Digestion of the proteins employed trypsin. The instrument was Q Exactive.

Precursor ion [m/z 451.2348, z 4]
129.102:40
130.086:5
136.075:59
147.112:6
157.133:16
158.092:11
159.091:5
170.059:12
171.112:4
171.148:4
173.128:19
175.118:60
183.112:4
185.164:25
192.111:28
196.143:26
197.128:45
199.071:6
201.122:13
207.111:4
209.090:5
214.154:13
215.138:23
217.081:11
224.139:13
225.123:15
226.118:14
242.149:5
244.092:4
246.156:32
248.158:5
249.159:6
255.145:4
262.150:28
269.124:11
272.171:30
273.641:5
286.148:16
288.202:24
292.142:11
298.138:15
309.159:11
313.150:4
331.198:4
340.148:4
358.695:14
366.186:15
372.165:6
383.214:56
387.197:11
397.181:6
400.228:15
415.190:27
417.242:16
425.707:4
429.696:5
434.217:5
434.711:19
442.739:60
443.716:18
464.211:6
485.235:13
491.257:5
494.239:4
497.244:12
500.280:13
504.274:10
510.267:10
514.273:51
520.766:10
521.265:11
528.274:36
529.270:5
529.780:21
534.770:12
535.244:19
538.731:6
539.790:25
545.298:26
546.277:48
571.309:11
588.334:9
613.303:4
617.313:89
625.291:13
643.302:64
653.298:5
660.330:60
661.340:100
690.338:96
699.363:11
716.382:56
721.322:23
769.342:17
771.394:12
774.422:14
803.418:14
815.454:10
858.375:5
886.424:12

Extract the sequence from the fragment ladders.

The 4+ precursor at m/z 451.2348 corresponds to a neutral mass of 1800.910 Da.

y ladder as read from the C-terminus, with water plus a proton (19.018) as the base:
y1 175.118: +156.100 = R
y2 246.156: +71.038 = A
y3 383.214: +137.058 = H
y4 546.277: +163.063 = Y
y5 617.313: +71.036 = A
y6 716.382: +99.069 = V
y7 815.454: +99.072 = V
From: last y ion; to: whole peptide (MH+); difference: 986.46 = residues not identified by this step

b-ion ladder, read starting at the N-terminus, from a single proton (1.007):
b2 286.148: +285.141 = a gap, perhaps E + R, or V + W
b3 415.190: +129.042 = E
b4 528.274: +113.084 = L/I
b5 643.302: +115.028 = D
b6 771.394: +128.092 = K
b7 886.424: +115.030 = D

Between the cleavages of b 886.424 and y 815.454, by the precursor mass: 101.05 = T

Reading, N- to C-terminus: <285.141>ELDKDTVVAYHAR (unresolved stretches are given as masses). I and L are not distinguished.

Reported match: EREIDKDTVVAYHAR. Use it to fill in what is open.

Gap 285.141 -> ER (285.144)
Its calculated mass is 1800.912 Da, and the precursor gives 1800.910.

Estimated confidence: near certain, 99%
Peaks accounted for: [(175.12, "y(1)"), (246.16, "y(2)"), (383.21, "y(3)"), (192.11, "y(3)²⁺"), (546.28, "y(4)"), (273.64, "y(4)²⁺"), (617.31, "y(5)"), (309.16, "y(5)²⁺"), (716.38, "y(6)"), (358.70, "y(6)²⁺"), (815.45, "y(7)"), (286.15, "b(2)"), (415.19, "b(3)"), (528.27, "b(4)"), (643.30, "b(5)"), (771.39, "b(6)"), (886.42, "b(7)"), (443.72, "b(7)²⁺"), (494.24, "b(8)²⁺"), (158.09, "y(1)-NH3"), (366.19, "y(3)-NH3"), (571.31, "y(10)-H2O²⁺"), (269.12, "b(2)-NH3"), (397.18, "b(3)-H2O"), (510.27, "b(4)-H2O"), (625.29, "b(5)-H2O"), (313.15, "b(5)-H2O²⁺"), (434.71, "b(7)-H2O²⁺"), (485.24, "b(8)-H2O²⁺"), (534.77, "b(9)-H2O²⁺"), (387.20, "a(3)"), (500.28, "a(4)"), (171.11, "int. VA"), (173.13, "int. TV-CO"), (183.11, "int. TV-H2O"), (199.07, "int. DT-H2O"), (201.12, "int. TV"), (217.08, "int. DT"), (372.17, "int. AYH"), (136.08, "Y immonium")]